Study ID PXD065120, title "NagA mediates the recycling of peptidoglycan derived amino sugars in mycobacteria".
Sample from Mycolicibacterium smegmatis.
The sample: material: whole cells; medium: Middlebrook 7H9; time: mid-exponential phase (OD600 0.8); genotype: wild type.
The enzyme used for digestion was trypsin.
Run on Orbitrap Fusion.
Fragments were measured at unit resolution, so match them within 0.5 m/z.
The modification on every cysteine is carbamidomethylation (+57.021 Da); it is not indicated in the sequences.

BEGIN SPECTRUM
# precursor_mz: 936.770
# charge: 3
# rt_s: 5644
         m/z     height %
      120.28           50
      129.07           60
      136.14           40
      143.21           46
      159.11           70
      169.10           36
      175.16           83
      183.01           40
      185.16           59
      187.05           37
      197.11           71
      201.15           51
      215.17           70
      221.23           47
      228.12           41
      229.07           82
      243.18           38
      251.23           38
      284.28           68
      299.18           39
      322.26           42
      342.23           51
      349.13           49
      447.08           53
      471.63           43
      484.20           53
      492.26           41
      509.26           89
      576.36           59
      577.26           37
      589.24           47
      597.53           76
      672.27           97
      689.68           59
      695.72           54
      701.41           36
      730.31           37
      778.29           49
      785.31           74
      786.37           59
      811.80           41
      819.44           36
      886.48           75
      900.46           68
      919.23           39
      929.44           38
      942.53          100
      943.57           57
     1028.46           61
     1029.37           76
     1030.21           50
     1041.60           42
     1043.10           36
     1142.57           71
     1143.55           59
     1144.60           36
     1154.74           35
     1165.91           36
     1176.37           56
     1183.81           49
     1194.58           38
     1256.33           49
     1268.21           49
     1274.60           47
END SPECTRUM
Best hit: LDLTPVLHEPDSAFMNQDLYCSSR
Confidence in the match: very high, 99%
Modifications: only the fixed ones; Elemental formula: C121H186N32O41S2; Monoisotopic mass: 2807.2895 Da; Bonds covered: 11 of 23; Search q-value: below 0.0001; Order not shown by the fragments: L1-D2, P5-M15
Interpreted peaks: y1 +R (175.16) | y3 +SS (349.13) | y4 +C (509.26) | y5 +Y (672.27) | y6 +L (785.31) | y7 +D (900.46) | y8 +Q (1028.46) | y9 +N (1142.57) | y20++ (1183.81) | b2 +LD (229.07) | b3 +L (342.23) | a2 (201.15) | Imm-Y (136.14) | y9 M+1 (1143.55)